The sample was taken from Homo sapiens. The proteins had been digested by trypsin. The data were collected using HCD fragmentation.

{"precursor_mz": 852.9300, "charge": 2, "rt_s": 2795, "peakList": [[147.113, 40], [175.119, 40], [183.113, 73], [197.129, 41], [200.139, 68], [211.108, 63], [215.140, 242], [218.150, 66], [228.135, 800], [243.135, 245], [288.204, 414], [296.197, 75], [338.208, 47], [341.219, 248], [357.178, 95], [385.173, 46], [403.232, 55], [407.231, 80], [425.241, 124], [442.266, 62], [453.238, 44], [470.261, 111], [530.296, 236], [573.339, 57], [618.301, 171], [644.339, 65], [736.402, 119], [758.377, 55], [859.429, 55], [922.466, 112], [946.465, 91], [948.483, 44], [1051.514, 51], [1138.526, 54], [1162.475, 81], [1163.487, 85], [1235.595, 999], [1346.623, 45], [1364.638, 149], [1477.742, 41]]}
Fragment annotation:
175.119	y1
288.204	y2
403.232	y3
573.339	y5
736.402	y6
922.466	y8
1051.514	y9
1235.595	y11
618.301	y11++
1364.638	y12
228.135	b2
341.219	b3
470.261	b4
1346.623	y12-H2O
211.108	b2-NH3
453.238	b4-NH3
200.139	a2
442.266	a4
215.140	internal IQ(+0.98)-CO
243.135	internal IQ(+0.98)
357.178	internal NIQ(+0.98)
385.173	internal PSEA
Ranked matches:
#1 LNIQ(+0.98)PSEADYAVDIR | 0.99
Modified residues: deamidation on Q4 | Formula: C74H117N19O27 | Theoretical neutral mass: 1703.8366 Da | Mass error: +5.2 ppm | Bonds covered: 10 of 14 | Residues whose order the peaks leave open: L1-N2, P5-S6, A8-D9, A11-V12